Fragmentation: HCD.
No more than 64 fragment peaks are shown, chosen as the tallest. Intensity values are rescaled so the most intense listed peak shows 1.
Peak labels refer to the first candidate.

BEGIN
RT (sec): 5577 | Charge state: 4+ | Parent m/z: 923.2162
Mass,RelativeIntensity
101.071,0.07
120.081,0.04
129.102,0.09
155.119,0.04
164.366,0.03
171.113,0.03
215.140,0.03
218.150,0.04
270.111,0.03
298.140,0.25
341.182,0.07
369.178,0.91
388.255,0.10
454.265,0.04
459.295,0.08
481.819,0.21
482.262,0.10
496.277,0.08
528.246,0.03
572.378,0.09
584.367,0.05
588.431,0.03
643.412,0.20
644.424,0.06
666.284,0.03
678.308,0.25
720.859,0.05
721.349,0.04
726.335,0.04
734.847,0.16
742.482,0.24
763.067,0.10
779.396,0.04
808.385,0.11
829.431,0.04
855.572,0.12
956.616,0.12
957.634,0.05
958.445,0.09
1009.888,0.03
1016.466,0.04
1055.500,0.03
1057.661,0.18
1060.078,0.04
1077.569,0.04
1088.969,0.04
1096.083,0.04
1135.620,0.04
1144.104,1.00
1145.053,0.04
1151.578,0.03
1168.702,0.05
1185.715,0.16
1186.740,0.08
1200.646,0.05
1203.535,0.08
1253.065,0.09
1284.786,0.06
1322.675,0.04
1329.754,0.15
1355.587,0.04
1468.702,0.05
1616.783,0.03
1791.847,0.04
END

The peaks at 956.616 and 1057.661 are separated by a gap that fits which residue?
The difference is 101.045, which corresponds to threonine (T), residue mass 101.048.

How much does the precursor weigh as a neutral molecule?
3688.836 Da, the result of (m/z minus 1.00728) times 4.

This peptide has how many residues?
It has 34 residues.

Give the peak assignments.
101.071  imm Q
120.081  imm F
129.102  y1-H2O
218.150  y2
388.255  y4
459.295  y5
528.246  b9²⁺
572.378  y6
584.367  y12-H2O²⁺
643.412  y7
678.308  b12²⁺
726.335  b13-NH3²⁺
734.847  b13²⁺
742.482  y8
779.396  b7
808.385  b14²⁺
855.572  y9
956.616  y10
958.445  b17²⁺
1016.466  b27³⁺
1055.500  b9
1057.661  y11
1088.969  b19²⁺
1168.702  y12-NH3
1185.715  y12
1203.535  b21²⁺
1253.065  b22²⁺
1284.786  y13
1355.587  b12
1468.702  b13

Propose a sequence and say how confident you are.
GMKPHDIFEANDLFENGNM(ox)TQVQTTLVALAGLAK [99%]

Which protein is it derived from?
Calponin-3 (CNN3, Q15417), residues 97 to 130.

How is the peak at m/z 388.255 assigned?
The peak at m/z 388.255 comes from y4, that is, the last 4 residues (GLAK), charge 1+.